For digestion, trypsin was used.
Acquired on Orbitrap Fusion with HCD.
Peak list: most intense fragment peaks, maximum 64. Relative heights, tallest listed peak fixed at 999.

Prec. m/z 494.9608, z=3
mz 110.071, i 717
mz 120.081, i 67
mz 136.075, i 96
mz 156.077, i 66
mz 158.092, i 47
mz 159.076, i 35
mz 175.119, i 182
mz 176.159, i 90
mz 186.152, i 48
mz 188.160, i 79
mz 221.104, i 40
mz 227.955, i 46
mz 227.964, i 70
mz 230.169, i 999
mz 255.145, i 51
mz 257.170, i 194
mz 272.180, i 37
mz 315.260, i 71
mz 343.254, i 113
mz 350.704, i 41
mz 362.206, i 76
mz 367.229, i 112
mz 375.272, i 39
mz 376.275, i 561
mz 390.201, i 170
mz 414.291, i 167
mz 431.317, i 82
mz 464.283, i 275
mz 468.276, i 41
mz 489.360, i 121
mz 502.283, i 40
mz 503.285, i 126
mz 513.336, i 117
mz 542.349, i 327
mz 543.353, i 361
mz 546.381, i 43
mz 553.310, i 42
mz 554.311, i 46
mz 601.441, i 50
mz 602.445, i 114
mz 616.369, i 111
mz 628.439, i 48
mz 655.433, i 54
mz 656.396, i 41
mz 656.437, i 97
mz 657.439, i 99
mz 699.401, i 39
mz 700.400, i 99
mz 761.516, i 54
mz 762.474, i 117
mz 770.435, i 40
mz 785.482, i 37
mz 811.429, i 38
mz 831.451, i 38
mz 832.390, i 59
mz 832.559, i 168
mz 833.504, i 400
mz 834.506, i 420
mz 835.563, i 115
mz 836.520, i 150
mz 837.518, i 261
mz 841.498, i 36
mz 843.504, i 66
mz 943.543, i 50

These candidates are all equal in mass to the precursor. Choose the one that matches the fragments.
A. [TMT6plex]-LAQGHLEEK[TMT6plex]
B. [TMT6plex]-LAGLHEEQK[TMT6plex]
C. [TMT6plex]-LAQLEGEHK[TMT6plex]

Choice C, [TMT6plex]-LAQLEGEHK[TMT6plex].

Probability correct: 99%
Assigned peaks: 110.07 imm H | 230.17 tag ion | 257.17 y2(2+) | 315.26 a1 | 343.25 b1 | 376.28 y1 | 414.29 b2 | 513.34 y2 | 542.35 b3 | 655.43 b4 | 699.40 y4 | 841.50 b6